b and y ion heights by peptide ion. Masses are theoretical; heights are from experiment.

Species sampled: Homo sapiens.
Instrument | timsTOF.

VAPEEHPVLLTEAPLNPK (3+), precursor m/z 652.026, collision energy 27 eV
491.782 (844) [y9^2]
568.345 (793) [y5]
639.382 (258) [y6]
658.348 (834) [b12^2]
768.425 (999) [y7]
779.435 (968) [y14^2]
869.473 (721) [y8]
892.483 (608) [y16^2]
972.515 (669) [b9]
982.557 (505) [y9]
1095.641 (536) [y10]

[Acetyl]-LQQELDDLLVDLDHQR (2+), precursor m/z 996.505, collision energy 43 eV
412.219 (398) [b3]
440.236 (788) [y3]
541.262 (976) [b4]
555.263 (578) [y4]
654.346 (265) [b5]
668.347 (468) [y5]
769.373 (757) [b6]
783.374 (710) [y6]
882.443 (484) [y7]
884.400 (749) [b7]
995.527 (523) [y8]
997.484 (890) [b8]
1108.611 (242) [y9]
1110.568 (999) [b9]
1209.636 (570) [b10]
1223.638 (359) [y10]
1338.665 (500) [y11]
1451.749 (507) [y12]
1580.792 (507) [y13]

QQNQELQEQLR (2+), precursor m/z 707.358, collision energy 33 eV
288.203 (999) [y2]
416.262 (230) [y3]
499.226 (634) [b4]
545.304 (730) [y4]
673.363 (586) [y5]
786.447 (451) [y6]
869.411 (739) [b7]
915.489 (749) [y7]
1043.548 (346) [y8]
1157.591 (720) [y9]

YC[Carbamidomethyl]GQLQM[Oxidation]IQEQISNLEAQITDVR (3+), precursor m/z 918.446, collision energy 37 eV
274.187 (626) [y2]
389.214 (668) [y3]
466.246 (999) [y8^2]
490.262 (809) [y4]
509.181 (738) [b4]
522.788 (549) [y9^2]
603.346 (942) [y5]
622.265 (710) [b5]
623.325 (893) [y11^2]
679.867 (914) [y12^2]
731.405 (577) [y6]
743.897 (591) [y13^2]
750.324 (338) [b6]
802.442 (563) [y7]
808.418 (598) [y14^2]
872.447 (731) [y15^2]
897.359 (570) [b7]
931.484 (668) [y8]
1002.507 (626) [y17^2]
1010.443 (380) [b8]
1044.568 (359) [y9]
1066.536 (521) [y18^2]
1138.502 (816) [b9]
1158.611 (77) [y10]
1245.643 (246) [y11]
1267.545 (302) [b10]
1358.727 (408) [y12]
1395.603 (766) [b11]
1508.687 (310) [b12]

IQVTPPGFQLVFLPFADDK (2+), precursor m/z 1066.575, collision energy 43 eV
442.266 (598) [b4]
448.204 (999) [y4]
692.325 (814) [y6]
805.409 (566) [y7]
952.477 (711) [y8]
1081.604 (443) [b10]

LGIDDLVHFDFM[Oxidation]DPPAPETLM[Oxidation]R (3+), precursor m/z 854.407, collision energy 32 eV
435.238 (464) [y3]
514.251 (280) [b5]
514.266 (613) [y9^2]
718.831 (648) [y12^2]
726.403 (446) [b7]
762.381 (494) [y6]
767.848 (999) [b13^2]
816.374 (553) [b14^2]
833.419 (963) [y7]
864.901 (238) [b15^2]
900.419 (696) [b16^2]
930.471 (202) [y8]
1010.531 (268) [b9]
1027.524 (339) [y9]
1125.557 (166) [b10]
1142.551 (309) [y10]
1272.626 (214) [b11]
1534.688 (416) [b13]

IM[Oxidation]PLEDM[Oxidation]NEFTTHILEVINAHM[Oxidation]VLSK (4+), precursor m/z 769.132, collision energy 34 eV
446.297 (823) [y4]
458.239 (372) [y8^2]
593.333 (774) [y5]
600.306 (774) [b5]
730.392 (548) [y6]
741.921 (999) [y13^2]
801.429 (578) [y7]
810.451 (852) [y14^2]
860.974 (764) [y15^2]
915.472 (705) [y8]
1023.482 (793) [b17^2]
1028.556 (685) [y9]
1049.554 (774) [y18^2]
1106.575 (901) [y19^2]
1127.624 (500) [y10]
1237.606 (715) [y21^2]
1252.522 (519) [b10]
1256.667 (901) [y11]
1369.751 (333) [y12]

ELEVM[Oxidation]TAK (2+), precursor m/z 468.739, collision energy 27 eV
319.198 (937) [y3]
466.233 (905) [y4]
565.301 (791) [y5]
694.344 (999) [y6]
807.428 (395) [y7]

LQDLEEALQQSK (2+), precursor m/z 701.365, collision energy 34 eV
234.145 (618) [y2]
242.150 (999) [b2]
357.177 (576) [b3]
362.203 (694) [y3]
603.346 (686) [y5]
674.383 (652) [y6]
728.346 (262) [b6]
799.383 (525) [b7]
803.426 (517) [y7]
912.467 (626) [b8]
932.468 (643) [y8]
1045.552 (719) [y9]
1160.579 (466) [y10]